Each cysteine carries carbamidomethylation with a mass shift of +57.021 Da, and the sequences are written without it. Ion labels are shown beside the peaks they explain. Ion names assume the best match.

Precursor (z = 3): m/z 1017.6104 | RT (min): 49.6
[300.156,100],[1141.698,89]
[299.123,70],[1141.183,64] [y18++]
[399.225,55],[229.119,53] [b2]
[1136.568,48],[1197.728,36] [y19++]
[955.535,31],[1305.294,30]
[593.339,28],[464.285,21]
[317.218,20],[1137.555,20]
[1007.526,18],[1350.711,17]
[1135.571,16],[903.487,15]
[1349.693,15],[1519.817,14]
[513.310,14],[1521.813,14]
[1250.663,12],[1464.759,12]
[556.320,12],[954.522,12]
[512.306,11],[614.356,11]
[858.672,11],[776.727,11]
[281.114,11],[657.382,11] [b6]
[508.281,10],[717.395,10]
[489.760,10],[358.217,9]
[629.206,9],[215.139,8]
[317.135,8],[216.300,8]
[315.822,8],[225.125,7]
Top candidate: DILTTLLPFLVLFLIFYFLIVRPQR
Reliability: 60%

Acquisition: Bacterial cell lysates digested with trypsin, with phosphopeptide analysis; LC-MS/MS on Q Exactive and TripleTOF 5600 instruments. Sample details: organism: Helicobacter pylori. Enzyme used for proteolysis: trypsin.